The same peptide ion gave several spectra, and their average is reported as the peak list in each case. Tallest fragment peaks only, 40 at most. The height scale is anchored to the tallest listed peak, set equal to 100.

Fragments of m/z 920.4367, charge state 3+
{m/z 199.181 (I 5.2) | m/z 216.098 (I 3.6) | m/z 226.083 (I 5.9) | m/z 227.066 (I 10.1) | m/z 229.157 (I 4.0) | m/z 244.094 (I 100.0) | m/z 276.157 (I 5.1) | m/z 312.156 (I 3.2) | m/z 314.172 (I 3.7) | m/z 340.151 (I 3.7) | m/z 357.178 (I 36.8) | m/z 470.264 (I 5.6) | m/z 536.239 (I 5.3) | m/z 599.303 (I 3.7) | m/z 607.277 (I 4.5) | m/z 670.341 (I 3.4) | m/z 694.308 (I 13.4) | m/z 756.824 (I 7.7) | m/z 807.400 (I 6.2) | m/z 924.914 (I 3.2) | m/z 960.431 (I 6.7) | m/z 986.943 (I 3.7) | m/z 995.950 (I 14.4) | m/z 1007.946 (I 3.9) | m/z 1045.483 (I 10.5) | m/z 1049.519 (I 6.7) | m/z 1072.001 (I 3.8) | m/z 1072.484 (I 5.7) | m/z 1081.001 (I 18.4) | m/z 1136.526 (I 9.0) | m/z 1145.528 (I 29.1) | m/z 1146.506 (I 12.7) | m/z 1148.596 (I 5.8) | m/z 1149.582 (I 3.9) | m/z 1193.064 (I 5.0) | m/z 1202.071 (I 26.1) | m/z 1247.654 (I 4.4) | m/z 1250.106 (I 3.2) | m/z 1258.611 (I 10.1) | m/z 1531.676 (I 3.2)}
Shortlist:
- DQIIEAVAAMSVMDVVELISAMEEK and a potassium ion in place of a proton (+37.956 Da), position not fixed by the fragments | 0.99
Peak assignments: y2 +EK at 276.16; y4 +ME at 536.24; y5 +A at 607.28; y6 +S at 694.31; y7 +I at 807.40; y9 +EL at 1049.52; y10 +V at 1148.60; y11 +V at 1247.65; y13 +MD[Cation:K] at 1531.68; y16 2+ +MSV at 924.91; y17 2+ +A at 960.43; y18 2+ +A at 995.95; y19 2+ +V at 1045.48; y20 2+ +A at 1081.00; y21 2+ +E at 1145.53; y22 2+ +I at 1202.07; y23 2+ +I at 1258.61; b2 +DQ at 244.09; b3 +I at 357.18; b4 +I at 470.26; b5 +E at 599.30; b6 +A at 670.34; y18-H2O 2+ at 986.94; y20-H2O 2+ at 1072.00; y20-NH3 2+ at 1072.48; y21-H2O 2+ at 1136.53; y22-H2O 2+ at 1193.06; y23-NH3 2+ at 1250.11; b2-H2O at 226.08; b2-NH3 at 227.07; b3-NH3 at 340.15; a2 at 216.10; internal IEA at 314.17; y10 iso1 at 1149.58

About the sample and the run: The origin of the sample is Escherichia coli. Fragmentation by HCD.